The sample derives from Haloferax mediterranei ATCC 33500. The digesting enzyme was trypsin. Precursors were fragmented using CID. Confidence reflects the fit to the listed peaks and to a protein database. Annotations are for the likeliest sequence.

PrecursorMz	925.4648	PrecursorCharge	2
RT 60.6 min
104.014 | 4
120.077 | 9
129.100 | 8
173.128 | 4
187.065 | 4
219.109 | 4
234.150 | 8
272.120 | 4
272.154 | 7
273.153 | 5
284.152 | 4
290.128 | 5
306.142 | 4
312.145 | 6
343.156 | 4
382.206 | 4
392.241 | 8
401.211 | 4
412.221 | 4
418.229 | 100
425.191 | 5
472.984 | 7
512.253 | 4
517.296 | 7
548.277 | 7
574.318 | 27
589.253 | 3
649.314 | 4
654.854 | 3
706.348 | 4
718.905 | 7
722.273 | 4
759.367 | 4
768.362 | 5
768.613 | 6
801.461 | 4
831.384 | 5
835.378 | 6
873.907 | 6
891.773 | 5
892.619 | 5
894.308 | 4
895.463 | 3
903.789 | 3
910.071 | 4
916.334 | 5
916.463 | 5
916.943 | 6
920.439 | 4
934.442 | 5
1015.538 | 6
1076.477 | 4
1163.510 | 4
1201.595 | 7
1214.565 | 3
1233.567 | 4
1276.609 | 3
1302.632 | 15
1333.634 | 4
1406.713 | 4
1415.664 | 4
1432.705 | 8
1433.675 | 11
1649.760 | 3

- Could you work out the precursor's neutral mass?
  1848.915 Da, the result of (m/z minus 1.00728) times 2.

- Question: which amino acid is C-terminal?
  K, lysine.

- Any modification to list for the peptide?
  No, none to report.

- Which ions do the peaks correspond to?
  418.229 y4, 517.296 y5 +V, 574.318 y6 +G, 801.461 y8 +QV, 916.463 y9 +D, 1015.538 y10 +V, 1201.595 y12 +GE, 1302.632 y13 +T, 548.277 b5, 649.314 b6 +T, 706.348 b7 +G, 835.378 b8 +E, 934.442 b9 +V, 1276.609 b12 +DQV, 1333.634 b13 +G, 1432.705 b14 +V, 401.211 b4-H2O, 1415.664 b14-NH3, 173.128 a2, 916.943 p-NH3++, 306.142 int. SAF

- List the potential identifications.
  - LSAFETGEVDQVGVPSSK	99%

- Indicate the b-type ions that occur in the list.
  b5, b6, b7, b8, b9, b12, b13 and b14.

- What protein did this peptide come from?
  Dipeptide/oligopeptide/nickel ABC transporter periplasmic substrate-binding protein (C439_05115, M0J317), residues 477 to 494; it is shared, with other genes numbering 1.